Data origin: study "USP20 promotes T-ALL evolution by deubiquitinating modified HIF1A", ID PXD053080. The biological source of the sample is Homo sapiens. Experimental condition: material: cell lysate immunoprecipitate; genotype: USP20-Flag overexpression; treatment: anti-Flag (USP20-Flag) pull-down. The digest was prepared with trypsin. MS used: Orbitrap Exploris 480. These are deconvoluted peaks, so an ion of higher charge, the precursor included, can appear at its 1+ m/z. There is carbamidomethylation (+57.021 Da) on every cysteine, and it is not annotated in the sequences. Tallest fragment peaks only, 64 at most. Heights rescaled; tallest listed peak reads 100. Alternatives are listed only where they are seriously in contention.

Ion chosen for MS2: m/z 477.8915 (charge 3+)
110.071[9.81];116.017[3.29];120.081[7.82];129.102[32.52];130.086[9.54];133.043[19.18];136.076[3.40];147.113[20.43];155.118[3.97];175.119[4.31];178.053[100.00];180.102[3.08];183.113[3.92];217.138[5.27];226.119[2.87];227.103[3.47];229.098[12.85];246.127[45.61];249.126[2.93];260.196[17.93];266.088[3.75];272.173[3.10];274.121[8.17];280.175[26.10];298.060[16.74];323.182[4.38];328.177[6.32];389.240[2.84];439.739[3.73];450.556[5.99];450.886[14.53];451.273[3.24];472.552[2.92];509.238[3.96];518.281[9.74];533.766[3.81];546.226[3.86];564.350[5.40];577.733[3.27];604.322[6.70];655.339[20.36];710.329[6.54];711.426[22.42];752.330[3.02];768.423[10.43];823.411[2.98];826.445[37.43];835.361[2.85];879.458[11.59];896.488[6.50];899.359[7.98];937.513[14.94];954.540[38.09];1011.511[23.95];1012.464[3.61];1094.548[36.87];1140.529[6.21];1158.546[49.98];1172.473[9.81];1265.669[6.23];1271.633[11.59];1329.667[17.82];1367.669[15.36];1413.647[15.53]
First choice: CLM[Oxidation]DQLHEELK - firm, 99%
Modified residues: oxidation on M3 | Molecular formula: C59H98N16O21S2 | Matched intensity: 46% | Bond coverage: 10 of 10 | From protein: Ubiquitin carboxyl-terminal hydrolase 20 (USP20, Q9Y2K6) | Location: 238-248 | Organism: Homo sapiens
Fragment annotation:
110.071[9.81] "immonium H";116.017[3.29] "?";120.081[7.82] "?";129.102[32.52] "y1-H2O";130.086[9.54] "y1-NH3";133.043[19.18] "a1";136.076[3.40] "?";147.113[20.43] "y1";155.118[3.97] "?";175.119[4.31] "?";178.053[100.00] "?";180.102[3.08] "?";183.113[3.92] "?";217.138[5.27] "?";226.119[2.87] "?";227.103[3.47] "?";229.098[12.85] "?";246.127[45.61] "a2";249.126[2.93] "?";260.196[17.93] "y2";266.088[3.75] "?";272.173[3.10] "?";274.121[8.17] "b2";280.175[26.10] "?";298.060[16.74] "?";323.182[4.38] "?";328.177[6.32] "y5²⁺";389.240[2.84] "y3";439.739[3.73] "y7-H2O²⁺";450.556[5.99] "?";450.886[14.53] "?";451.273[3.24] "?";472.552[2.92] "?";509.238[3.96] "LHEE internal";518.281[9.74] "y4";533.766[3.81] "?";546.226[3.86] "?";564.350[5.40] "?";577.733[3.27] "b9-H2O²⁺";604.322[6.70] "?";655.339[20.36] "y5";710.329[6.54] "?";711.426[22.42] "?";752.330[3.02] "?";768.423[10.43] "y6";823.411[2.98] "?";826.445[37.43] "?";835.361[2.85] "?";879.458[11.59] "y7-NH3";896.488[6.50] "y7";899.359[7.98] "?";937.513[14.94] "?";954.540[38.09] "?";1011.511[23.95] "y8";1012.464[3.61] "?";1094.548[36.87] "y9-CH4SO";1140.529[6.21] "y9-H2O";1158.546[49.98] "y9";1172.473[9.81] "b9";1265.669[6.23] "?";1271.633[11.59] "y10";1329.667[17.82] "?";1367.669[15.36] "?";1413.647[15.53] "?"